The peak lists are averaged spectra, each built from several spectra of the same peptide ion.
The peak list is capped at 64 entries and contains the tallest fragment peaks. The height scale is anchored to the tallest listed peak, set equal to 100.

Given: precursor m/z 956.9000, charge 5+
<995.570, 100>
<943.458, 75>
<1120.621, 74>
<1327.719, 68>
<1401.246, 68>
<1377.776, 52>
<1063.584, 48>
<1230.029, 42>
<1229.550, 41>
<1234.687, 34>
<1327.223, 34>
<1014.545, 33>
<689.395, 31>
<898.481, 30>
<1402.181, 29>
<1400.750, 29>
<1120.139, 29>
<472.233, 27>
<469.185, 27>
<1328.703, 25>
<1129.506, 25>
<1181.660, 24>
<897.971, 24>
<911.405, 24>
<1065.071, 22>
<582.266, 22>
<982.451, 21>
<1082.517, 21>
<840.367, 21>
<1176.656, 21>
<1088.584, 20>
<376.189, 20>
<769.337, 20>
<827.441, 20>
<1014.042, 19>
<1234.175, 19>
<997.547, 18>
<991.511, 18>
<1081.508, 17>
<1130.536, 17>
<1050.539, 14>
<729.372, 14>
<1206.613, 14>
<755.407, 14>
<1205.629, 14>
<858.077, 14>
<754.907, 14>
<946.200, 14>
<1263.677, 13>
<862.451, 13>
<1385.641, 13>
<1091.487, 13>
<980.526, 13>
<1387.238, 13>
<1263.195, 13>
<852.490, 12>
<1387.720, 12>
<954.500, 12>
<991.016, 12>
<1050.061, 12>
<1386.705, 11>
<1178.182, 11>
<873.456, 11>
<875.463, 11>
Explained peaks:
689.395  y12++
754.907  y13++
755.407  y13++ M+1
862.451  y15++
873.456  b15++
897.971  y16++
898.481  y16++ M+1
991.016  y17++
991.511  y17++ M+1
995.570  y9
1014.042  b18++
1014.545  b18++ M+1
1063.584  b19++
1088.584  b9
1120.139  b20++
1176.656  b21++
1181.660  y10
1206.613  y21-NH3++
1234.175  b22++
1234.687  b22++ M+1
1263.677  y11-NH3
1327.223  b24++
1327.719  b24++ M+1
1377.776  y12
1400.750  b25++
1401.246  b25++ M+1
Sequence: RVWIFTIGDATAEERPLAVLLDGEFWAQSMPVWPALTSLTHR [90%]
Elemental formula: C221H335N57O60S; Residues the ladder does not order: R1-D9, A10-R15, P16-A18, G23-E24, Q28-S29, P31-V32, P34-R42

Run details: The sample is from Escherichia coli. The method of fragmentation was HCD.